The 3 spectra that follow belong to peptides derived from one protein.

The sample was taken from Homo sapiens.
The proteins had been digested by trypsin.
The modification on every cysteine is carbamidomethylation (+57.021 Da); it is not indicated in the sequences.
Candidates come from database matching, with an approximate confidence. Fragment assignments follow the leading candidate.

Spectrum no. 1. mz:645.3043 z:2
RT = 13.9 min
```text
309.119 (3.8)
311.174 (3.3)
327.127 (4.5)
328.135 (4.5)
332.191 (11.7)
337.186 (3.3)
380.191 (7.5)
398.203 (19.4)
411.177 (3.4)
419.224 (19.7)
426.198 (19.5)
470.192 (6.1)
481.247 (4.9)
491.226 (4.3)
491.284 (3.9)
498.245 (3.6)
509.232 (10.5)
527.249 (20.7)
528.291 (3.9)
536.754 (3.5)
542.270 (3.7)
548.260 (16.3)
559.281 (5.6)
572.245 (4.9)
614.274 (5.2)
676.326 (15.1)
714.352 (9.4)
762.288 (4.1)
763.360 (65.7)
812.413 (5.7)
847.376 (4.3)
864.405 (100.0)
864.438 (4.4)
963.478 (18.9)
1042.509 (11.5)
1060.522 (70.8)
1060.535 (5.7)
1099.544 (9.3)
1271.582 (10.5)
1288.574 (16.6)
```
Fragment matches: {"332.19": "y3 +GQK", "419.22": "y4 +S", "548.26": "y5 +E", "676.33": "y6 +Q", "763.36": "y7 +S", "864.41": "y8 +T", "963.48": "y9 +V", "1060.52": "y10 +P", "559.28": "y11++ +G", "327.13": "b4", "426.20": "b5 +V", "527.25": "b6 +T", "614.27": "b7 +S", "847.38": "y8-NH3", "1042.51": "y10-H2O", "1099.54": "y11-H2O", "309.12": "b4-H2O", "509.23": "b6-H2O", "398.20": "a5"}
Peptide: DGGPVTSQESGQK
Chance of being right: 99%
Other contenders: none found

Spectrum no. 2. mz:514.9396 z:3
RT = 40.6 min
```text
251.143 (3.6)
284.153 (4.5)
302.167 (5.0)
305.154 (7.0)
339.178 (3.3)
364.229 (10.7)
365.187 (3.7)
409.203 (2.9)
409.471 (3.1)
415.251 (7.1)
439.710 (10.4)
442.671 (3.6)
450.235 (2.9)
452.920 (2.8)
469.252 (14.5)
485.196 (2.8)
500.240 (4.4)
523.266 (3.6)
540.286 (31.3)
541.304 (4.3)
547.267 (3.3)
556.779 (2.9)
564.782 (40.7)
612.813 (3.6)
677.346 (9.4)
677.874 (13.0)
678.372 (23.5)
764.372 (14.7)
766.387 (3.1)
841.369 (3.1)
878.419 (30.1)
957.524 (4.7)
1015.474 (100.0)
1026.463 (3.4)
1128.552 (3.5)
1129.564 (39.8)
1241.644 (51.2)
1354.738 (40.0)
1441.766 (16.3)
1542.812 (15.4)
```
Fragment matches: {"469.25": "y3 +FFR", "540.29": "y4 +A", "677.35": "y5 +H", "339.18": "y5++", "764.37": "y6 +S", "878.42": "y7 +N", "439.71": "y7++", "1015.47": "y8 +H", "1128.55": "y9 +L", "564.78": "y9++", "1241.64": "y10 +L", "1354.74": "y11 +L", "677.87": "y11++", "1441.77": "y12 +S", "302.17": "b3 +TSL", "415.25": "b4 +L", "305.15": "y2-NH3", "523.27": "y4-NH3", "612.81": "y10-NH3++", "284.15": "b3-H2O", "1542.81": "parent", "364.23": "LLH internal", "365.19": "LHN internal"}
Peptide: TSLLLHNSHAFFR
Chance of being right: 99%
Other contenders: none found

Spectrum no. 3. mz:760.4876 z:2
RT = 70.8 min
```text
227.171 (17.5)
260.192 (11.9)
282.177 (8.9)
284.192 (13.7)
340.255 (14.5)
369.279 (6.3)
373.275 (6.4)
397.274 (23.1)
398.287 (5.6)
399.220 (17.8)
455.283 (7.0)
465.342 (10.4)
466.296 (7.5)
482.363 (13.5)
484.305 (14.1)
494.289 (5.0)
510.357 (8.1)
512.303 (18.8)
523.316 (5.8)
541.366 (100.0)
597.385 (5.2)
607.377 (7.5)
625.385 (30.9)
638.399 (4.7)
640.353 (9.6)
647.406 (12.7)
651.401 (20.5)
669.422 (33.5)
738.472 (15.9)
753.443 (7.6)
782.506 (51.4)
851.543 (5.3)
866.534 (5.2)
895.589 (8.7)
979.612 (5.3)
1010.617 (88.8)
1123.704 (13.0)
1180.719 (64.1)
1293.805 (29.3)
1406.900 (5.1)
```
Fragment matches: {"260.19": "y2 +IK", "373.28": "y3 +I", "541.37": "y5 +PA", "669.42": "y6 +Q", "782.51": "y7 +L", "895.59": "y8 +I", "1010.62": "y9 +D", "1123.70": "y10 +I", "1180.72": "y11 +G", "1293.81": "y12 +L", "647.41": "y12++", "1406.90": "y13 +L", "227.17": "b2 +LL", "340.26": "b3 +L", "397.27": "b4 +G", "510.36": "b5 +I", "625.39": "b6 +D", "738.47": "b7 +I", "851.54": "b8 +L", "979.61": "b9 +Q", "638.40": "y12-H2O++", "607.38": "b6-H2O", "482.36": "a5", "282.18": "PAI internal", "284.19": "LLG internal", "399.22": "LGID internal", "455.28": "IDIL internal"}
Peptide: LLLGIDILQPAIIK
Chance of being right: 99%
Other contenders: none found

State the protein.
Fanconi anemia group D2 protein (FANCD2, Q9BXW9).

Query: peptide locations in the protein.
LLLGIDILQPAIIK (138-151), DGGPVTSQESGQK (711-723), TSLLLHNSHAFFR (914-926).

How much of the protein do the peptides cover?
40 of 1451 residues (3%).